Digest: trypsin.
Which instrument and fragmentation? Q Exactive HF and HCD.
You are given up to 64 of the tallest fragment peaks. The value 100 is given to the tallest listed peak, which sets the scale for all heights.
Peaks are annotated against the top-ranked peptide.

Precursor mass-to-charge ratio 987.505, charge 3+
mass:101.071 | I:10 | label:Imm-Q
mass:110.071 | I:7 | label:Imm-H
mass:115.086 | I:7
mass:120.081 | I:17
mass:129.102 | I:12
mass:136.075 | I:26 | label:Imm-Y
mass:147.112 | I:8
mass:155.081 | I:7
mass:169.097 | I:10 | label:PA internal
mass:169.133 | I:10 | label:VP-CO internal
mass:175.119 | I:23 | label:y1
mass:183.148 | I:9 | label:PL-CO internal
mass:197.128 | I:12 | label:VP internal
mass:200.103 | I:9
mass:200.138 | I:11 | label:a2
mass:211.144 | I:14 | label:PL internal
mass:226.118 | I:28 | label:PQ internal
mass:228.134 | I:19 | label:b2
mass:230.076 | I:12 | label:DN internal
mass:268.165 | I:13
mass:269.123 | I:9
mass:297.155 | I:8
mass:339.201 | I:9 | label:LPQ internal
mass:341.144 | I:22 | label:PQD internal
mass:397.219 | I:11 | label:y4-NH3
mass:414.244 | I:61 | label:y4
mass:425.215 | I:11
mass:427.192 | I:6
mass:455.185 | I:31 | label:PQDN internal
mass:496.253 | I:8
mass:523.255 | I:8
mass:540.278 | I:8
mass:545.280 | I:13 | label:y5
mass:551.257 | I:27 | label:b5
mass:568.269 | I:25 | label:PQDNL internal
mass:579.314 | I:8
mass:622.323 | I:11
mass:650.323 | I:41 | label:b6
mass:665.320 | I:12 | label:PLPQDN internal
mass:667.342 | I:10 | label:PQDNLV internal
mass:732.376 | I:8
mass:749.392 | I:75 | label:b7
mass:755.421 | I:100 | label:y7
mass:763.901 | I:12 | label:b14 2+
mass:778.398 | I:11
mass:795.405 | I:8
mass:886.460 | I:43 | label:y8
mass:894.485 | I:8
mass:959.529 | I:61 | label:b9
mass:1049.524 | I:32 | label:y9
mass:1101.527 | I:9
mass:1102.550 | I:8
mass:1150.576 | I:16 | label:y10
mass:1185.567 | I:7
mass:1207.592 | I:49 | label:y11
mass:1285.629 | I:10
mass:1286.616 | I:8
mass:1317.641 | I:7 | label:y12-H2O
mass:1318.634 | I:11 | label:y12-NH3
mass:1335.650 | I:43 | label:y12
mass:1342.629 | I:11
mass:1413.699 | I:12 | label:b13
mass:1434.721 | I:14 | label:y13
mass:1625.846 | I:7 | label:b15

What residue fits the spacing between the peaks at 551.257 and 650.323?
The spacing of 99.066 matches valine (V), whose residue mass is 99.068.

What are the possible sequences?
NLADHVVPLPQDNLVQGTYMPLMPAAR (99%)

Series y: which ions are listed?
y1, y4, y5, y7, y8, y9, y10, y11, y12 and y13.

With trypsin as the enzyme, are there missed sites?
There are none.

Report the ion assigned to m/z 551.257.
m/z 551.257: b5, the first 5 residues (NLADH), charge 1+.

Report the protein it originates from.
Uncharacterized protein (PCOR1329_LOCUS51021, A0ABN9URZ7, Prorocentrum cordatum), residues 488 to 514 (shared; other genes: 1).